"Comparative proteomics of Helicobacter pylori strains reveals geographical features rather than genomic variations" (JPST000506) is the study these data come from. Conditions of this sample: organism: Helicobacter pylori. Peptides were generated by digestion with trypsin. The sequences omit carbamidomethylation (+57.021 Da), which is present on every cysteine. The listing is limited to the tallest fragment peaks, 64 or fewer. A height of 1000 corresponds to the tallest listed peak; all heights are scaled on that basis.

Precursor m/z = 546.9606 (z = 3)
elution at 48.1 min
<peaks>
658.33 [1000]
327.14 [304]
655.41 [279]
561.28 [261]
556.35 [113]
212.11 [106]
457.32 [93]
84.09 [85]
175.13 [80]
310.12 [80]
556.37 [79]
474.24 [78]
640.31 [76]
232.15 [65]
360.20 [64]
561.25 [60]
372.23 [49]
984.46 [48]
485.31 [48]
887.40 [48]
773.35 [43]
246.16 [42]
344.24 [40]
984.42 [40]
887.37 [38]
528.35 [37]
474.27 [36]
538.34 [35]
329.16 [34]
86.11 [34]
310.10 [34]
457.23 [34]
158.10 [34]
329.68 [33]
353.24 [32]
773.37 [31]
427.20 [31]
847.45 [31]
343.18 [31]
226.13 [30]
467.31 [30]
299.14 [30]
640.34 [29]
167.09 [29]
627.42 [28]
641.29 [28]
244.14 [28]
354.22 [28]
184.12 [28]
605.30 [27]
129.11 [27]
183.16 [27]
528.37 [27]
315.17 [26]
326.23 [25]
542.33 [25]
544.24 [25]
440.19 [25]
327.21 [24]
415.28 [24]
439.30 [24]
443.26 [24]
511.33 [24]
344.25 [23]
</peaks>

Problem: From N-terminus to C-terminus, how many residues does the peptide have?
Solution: 16 amino acid residues.

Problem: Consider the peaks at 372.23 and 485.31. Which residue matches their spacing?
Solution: The peaks are 113.08 apart, matching leucine or isoleucine (L/I) with residue mass 113.08.

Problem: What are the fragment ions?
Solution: 360.20 y3, 474.24 y4, 561.28 y5, 658.33 y6, 773.35 y7, 887.40 y8, 984.46 y9, 372.23 b4, 485.31 b5, 556.35 b6, 655.41 b7, 640.34 b13^2, 343.18 y3-NH3, 544.24 y5-NH3, 640.31 y6-H2O, 641.29 y6-NH3, 354.22 b4-H2O, 538.34 b6-H2O, 528.35 a6, 627.42 a7

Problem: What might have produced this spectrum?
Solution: KGSVIAVPNDPSNQGR (99%)